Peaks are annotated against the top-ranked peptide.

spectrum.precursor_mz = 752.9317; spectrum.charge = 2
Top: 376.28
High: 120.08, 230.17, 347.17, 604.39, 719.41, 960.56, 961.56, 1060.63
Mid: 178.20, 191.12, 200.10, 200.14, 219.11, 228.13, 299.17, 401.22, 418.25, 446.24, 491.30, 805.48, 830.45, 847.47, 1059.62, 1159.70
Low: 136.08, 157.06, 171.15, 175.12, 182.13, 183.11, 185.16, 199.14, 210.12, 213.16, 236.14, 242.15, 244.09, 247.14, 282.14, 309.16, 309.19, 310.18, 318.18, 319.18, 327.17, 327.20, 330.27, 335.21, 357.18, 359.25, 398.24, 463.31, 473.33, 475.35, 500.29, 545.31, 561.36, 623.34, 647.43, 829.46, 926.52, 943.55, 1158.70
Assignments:
| m/z | ion |
|---|---|
| 376.28 | y1 +K[+229.1629] |
| 491.30 | y2 +D |
| 604.39 | y3 +L |
| 719.41 | y4 +D |
| 847.47 | y5 +Q |
| 960.56 | y6 +L |
| 1059.62 | y7 +V |
| 1158.70 | y8 +V |
| 219.11 | b2 +FA |
| 347.17 | b3 +Q |
| 446.24 | b4 +V |
| 545.31 | b5 +V |
| 359.25 | y1-NH3 |
| 829.46 | y5-H2O |
| 830.45 | y5-NH3 |
| 191.12 | a2 |
| 319.18 | a3 |
| 418.25 | a4 |
| 171.15 | int VV-CO |
| 185.16 | int VL-CO |
| 199.14 | int VV |
| 200.10 | int AQ |
| 200.14 | int QV-CO |
| 213.16 | int VL |
| 228.13 | int QV |
| 242.15 | int LQ |
| 244.09 | int QD |
| 299.17 | int AQV |
| 327.20 | int QVV |
| 357.18 | int LQD |
| 398.24 | int AQVV |
| 120.08 | imm F |
| 230.17 | intact tag |
Possible peptides:
1) FAQVVLQDLDK[+229.1629] - 0.99
Modifications: a TMT 6/10/11-plex tag on K11
Calculated mass: 1503.8500 Da
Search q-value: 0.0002
Protein: Heat shock 70 kDa protein 14 (Hspa14, Q99M31)
Neutral mass: 1503.849 Da
Residues the ladder does not order: F1-A2

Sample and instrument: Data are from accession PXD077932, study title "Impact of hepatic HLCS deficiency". Organism: Mus musculus. The sample: run type: fraction series; material: liver; genotype: Hlcs floxed; time: 24 h fasted; tmt mix: eGFP-injected control and iCre-injected Hlcs liver knockout; fraction: 1. The peptides come from proteins digested with trypsin. Instrument used: Orbitrap Fusion Lumos. Fragmentation used: HCD.